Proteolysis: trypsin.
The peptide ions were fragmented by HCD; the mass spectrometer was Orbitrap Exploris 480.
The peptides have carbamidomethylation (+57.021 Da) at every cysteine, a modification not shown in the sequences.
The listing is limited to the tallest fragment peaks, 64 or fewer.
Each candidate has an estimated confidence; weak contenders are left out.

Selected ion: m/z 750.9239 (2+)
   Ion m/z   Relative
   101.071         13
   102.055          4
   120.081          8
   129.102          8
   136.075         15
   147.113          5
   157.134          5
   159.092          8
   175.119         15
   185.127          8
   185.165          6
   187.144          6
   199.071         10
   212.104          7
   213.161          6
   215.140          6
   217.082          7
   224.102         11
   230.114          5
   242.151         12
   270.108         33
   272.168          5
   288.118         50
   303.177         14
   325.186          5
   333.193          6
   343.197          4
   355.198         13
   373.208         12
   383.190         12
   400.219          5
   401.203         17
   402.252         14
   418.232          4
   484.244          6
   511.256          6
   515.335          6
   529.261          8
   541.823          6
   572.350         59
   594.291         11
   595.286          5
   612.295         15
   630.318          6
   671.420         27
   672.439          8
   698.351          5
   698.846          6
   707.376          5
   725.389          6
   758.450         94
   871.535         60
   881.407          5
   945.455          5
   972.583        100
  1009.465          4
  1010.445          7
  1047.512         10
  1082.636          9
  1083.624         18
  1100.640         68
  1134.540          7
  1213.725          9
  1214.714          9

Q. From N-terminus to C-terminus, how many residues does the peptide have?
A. It has 14 residues.

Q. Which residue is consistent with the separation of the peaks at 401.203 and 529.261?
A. The spacing of 128.058 matches glutamine (Q), whose residue mass is 128.059.

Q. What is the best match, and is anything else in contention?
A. ESALQTLSVGLVQR, 99%

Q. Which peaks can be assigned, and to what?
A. y1 +R = 175.119, y2 +Q = 303.177, y4 +LV = 515.335, y5 +G = 572.350, y6 +V = 671.420, y7 +S = 758.450, y8 +L = 871.535, y9 +T = 972.583, y10 +Q = 1100.640, y11 +L = 1213.725, b2 +ES = 217.082, b3 +A = 288.118, b4 +L = 401.203, b5 +Q = 529.261, y10-H2O = 1082.636, y10-NH3 = 1083.624, y10-H2O++ = 541.823, b2-H2O = 199.071, b3-H2O = 270.108, b4-H2O = 383.190, b5-H2O = 511.256, b6-H2O = 612.295, b7-H2O = 725.389, a1 = 102.055, a4 = 373.208, internal AL-CO = 157.134, internal AL = 185.127, internal LV-CO = 185.165, internal TL-CO = 187.144, internal QT-H2O = 212.104, internal LV = 213.161, internal TL = 215.140, internal QT = 230.114, internal LQ = 242.151, internal LQT-H2O = 325.186, internal LQT = 343.197, internal SALQ = 400.219, immonium Q = 101.071

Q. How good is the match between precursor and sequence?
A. Theoretical m/z = 750.9227, thus error = +1.7 ppm.

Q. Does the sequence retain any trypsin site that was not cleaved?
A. Missed sites: 0.

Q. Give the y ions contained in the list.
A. y1, y2, y4, y5, y6, y7, y8, y9, y10 and y11.

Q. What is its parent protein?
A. Transmembrane protein (RL2654, Q1MFY1, Rhizobium johnstonii), residues 1912 to 1925 (shared; other genes: 6).